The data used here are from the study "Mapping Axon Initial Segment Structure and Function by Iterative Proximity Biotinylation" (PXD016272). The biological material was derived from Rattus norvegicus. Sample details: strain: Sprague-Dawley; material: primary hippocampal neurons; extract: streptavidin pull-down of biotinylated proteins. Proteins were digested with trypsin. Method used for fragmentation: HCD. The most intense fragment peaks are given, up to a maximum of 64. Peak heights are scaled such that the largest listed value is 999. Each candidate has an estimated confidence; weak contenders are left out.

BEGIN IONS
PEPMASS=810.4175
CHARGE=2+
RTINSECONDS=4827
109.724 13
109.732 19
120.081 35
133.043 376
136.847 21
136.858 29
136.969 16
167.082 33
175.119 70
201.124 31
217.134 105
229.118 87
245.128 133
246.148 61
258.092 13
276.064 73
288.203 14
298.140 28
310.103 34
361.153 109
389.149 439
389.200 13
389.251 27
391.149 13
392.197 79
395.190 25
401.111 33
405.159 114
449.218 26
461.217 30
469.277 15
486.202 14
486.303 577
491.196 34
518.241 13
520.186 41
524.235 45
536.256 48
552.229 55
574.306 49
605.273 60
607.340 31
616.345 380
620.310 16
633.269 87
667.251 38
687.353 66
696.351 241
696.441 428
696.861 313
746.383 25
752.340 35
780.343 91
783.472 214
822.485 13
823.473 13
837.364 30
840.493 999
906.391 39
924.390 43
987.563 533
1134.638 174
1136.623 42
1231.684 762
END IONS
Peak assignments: 840.493 [y8], 1231.684 [y11], 486.303 [y4], 987.563 [y9], 389.149 [b3], 696.441 [y6], 616.345 [y11²⁺], 133.043 [C(cam) immonium], 783.472 [y7], 1134.638 [y10], 245.128 [int(PF)], 405.159 [int(C(+57.02)PF)], 361.153 [a3], 217.134 [int(PF-CO)], 780.343 [b6], 229.118 [b2], 633.269 [b5], 392.197 [int(PFF)], 276.064 [int(DC(+57.02))], 175.119 [y1], 687.353 [y12-H2O²⁺], 605.273 [a5], 552.229 [int(C(+57.02)PFF)], 924.390 [b8], 520.186 [int(DC(+57.02)PF)], 906.391 [b8-H2O], 120.081 [F immonium], 752.340 [a6], 607.340 [y11-H2O²⁺], 201.124 [a2], 837.364 [b7], 389.251 [y3], 449.218 [int(PFFG)], 469.277 [y4-NH3], 486.202 [b4], 288.203 [y2], 822.485 [y8-H2O], 258.092 [int(C(+57.02)P)], 823.473 [y8-NH3]
ID: LDC(+57.02)PFFGSPIPTLR (0.99)
Mods: carbamidomethylation on C3; Chemical formula: C75H114N18O20S; Theoretical neutral mass: 1618.8177 Da; Cleavages seen: 11 of 13; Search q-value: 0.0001; Protein match: Neurofascin (Nfasc, P97685); Residues: 450-463; Neutral mass: 1618.820 Da